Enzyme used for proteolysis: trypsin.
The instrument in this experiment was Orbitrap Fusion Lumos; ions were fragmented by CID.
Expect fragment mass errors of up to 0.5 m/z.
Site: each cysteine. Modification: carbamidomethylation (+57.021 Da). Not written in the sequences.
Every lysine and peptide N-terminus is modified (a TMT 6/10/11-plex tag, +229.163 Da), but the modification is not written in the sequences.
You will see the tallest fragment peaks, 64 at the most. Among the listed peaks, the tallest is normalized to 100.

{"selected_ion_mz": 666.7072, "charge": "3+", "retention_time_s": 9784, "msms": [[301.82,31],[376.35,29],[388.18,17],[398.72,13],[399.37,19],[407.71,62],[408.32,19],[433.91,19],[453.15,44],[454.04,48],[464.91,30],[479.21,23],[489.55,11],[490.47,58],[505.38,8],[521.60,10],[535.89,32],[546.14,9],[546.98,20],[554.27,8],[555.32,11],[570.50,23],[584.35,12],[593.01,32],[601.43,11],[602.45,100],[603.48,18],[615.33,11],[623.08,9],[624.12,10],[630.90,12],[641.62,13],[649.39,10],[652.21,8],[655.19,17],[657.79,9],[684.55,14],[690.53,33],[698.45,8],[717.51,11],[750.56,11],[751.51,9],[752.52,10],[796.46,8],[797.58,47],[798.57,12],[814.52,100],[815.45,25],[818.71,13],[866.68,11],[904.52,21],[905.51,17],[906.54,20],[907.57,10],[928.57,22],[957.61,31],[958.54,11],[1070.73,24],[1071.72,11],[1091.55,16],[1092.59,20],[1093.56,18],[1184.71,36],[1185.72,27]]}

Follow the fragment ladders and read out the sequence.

Since the precursor at m/z 666.7072 has charge 3+, its neutral mass is 1997.100 Da.

The y ladder begins at 19.018 (water plus a proton) and is read from the C-terminus:
y1 376.35: +357.33 = K(+229.16)
y2 505.38: +129.03 = E
y3 602.45: +97.07 = P
y4 717.51: +115.06 = D
y5 814.52: +97.01 = P
y6 928.57: +114.05 = N
The gap from the last y ion to the whole peptide (MH+) is 1069.54, which corresponds to an unresolved gap

The b ions, taken from the N-terminus, build up from a proton (1.007):
b 570.50: +569.49 = an unresolved gap
b 684.55: +114.05 = N
b 797.58: +113.03 = L/I
b 957.61: +160.03 = C(+57.02)
b 1070.73: +113.12 = L/I
b 1184.71: +113.98 = N

Reading, N- to C-terminus: [569.49 Da]NLCLNPDPEK (unresolved stretches are given as masses). I and L are not distinguished.

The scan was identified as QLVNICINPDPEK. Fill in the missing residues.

569.49 = [+229.1629]-QLV (calculated 569.374)
Total: 1997.102 Da calculated, 1997.100 Da from the precursor.

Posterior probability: 99%
Labelled peaks:
- y3, 602.45
- y5, 814.52
- y5²⁺, 407.71
- b5, 797.58
- b8, 1184.71
- b8²⁺, 593.01
- b7²⁺, 535.89
- b6, 957.61
- y3²⁺, 301.82
- y6²⁺, 464.91
- y1, 376.35
- b8 iso1, 1185.72
- y5 iso1, 815.45
- b7, 1070.73
- b3, 570.50
- y6, 928.57
- y3 iso1, 603.48
- b4, 684.55
- b9²⁺, 641.62
- b5 iso1, 798.57
- b7 iso1, 1071.72
- b6 iso1, 958.54
- y8²⁺, 601.43
- y4, 717.51
- y7²⁺, 521.60
- y5-H2O, 796.46
- y2, 505.38